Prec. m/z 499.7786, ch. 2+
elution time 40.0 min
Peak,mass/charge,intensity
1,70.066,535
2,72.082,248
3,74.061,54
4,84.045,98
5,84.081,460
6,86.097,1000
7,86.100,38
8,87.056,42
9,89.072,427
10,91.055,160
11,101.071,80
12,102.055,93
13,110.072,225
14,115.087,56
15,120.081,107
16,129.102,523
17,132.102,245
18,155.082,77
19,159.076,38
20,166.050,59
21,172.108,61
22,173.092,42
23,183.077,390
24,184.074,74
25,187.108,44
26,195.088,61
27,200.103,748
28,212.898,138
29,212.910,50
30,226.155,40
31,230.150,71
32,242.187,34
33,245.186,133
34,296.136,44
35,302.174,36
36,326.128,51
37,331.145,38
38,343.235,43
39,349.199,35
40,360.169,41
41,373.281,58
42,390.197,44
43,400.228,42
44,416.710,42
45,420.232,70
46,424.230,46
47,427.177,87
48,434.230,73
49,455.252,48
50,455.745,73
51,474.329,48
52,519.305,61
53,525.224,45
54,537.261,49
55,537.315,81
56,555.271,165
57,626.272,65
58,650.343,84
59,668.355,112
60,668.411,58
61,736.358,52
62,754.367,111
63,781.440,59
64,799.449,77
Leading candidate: AQMGHTKIL
Estimated probability: 99%
Modifications: none | Molecular formula: C43H75N13O12S | Calculated monoisotopic mass: 997.5379 Da | Mass error: +4.8 ppm | Bond coverage: 6 of 8 | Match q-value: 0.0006 | Protein match: Ankyrin repeat and SOCS box protein 3 (ASB3, Q9Y575) | Protein's organism: Homo sapiens | Precursor neutral mass: 997.543 Da | Order not fixed by the main ion series: A1-Q2, G4-H5
Assigned peaks: 86.097 imm L/I, 200.103 b2, 84.081 imm K-17, 183.077 b2-17, 132.102 y1, 110.072 imm H, 245.186 y2, 754.367 b7, 84.045 imm Q-17, 427.177 int. MGHT, 101.071 imm Q, 799.449 y7, 434.230 b8^2, 455.745 y8-17^2, 230.150 int. TK, 626.272 b6, 195.088 int. GH, 172.108 a2, 781.440 y7-18, 373.281 y3, 668.411 y6, 74.061 imm T, 736.358 b7-18, 326.128 int. MGH, 474.329 y4, 455.252 y8-18^2, 424.230 int. GHTK, 525.224 b5, 296.136 int. GHT, 343.235 int. TKI, 400.228 y7^2, 331.145 b3, 242.187 int. KI

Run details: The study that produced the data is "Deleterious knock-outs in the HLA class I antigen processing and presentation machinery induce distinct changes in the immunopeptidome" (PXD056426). Sampled organism(s): Homo sapiens. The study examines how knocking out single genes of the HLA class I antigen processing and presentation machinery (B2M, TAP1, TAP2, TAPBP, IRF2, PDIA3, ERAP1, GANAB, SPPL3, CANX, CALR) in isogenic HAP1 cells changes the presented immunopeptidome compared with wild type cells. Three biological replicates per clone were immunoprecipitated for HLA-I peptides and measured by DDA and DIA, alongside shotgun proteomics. Experimental condition: strain: HAP1; material: cultured cells; extract: HLA class I immunopeptides (W6/32 immunoprecipitation). No protease was added before measurement. Note that the data were acquired on Q Exactive HF with HCD fragmentation.